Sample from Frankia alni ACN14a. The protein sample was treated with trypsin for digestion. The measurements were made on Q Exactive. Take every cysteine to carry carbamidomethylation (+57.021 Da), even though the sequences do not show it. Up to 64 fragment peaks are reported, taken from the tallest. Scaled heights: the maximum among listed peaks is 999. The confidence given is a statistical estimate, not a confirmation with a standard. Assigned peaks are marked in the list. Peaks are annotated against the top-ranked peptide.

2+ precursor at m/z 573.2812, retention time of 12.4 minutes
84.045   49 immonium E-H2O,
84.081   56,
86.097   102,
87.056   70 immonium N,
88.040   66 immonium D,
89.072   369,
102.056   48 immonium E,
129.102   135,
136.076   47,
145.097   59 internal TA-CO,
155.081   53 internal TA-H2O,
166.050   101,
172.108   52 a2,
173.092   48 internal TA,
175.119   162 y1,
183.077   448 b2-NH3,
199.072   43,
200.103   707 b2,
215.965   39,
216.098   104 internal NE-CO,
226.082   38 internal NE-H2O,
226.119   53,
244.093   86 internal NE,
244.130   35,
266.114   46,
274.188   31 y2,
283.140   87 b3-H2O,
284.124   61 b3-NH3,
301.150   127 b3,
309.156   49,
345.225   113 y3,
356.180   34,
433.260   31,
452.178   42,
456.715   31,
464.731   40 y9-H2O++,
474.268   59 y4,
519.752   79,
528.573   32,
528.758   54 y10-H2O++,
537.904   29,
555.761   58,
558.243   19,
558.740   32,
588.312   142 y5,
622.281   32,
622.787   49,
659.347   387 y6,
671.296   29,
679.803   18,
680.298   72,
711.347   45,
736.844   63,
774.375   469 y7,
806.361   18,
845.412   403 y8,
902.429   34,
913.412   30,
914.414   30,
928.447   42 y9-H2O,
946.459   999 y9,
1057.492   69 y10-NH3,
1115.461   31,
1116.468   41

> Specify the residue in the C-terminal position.
Arginine, R.

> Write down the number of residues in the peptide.
11 amino acid residues.

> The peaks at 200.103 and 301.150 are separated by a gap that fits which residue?
gap=101.047; residue=threonine (T); residue mass=101.048

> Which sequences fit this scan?
#1 AQTADANEAVR (0.99)

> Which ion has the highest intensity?
m/z 946.459 is labelled y9, which refers to the last 9 residues (TADANEAVR), charge 1+.

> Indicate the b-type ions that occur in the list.
b2 and b3.

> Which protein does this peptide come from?
Cytochrome bc1 complex cytochrome c subunit (qcrC, Q0RFJ2), residues 84 to 94.

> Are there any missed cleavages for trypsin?
No missed cleavages.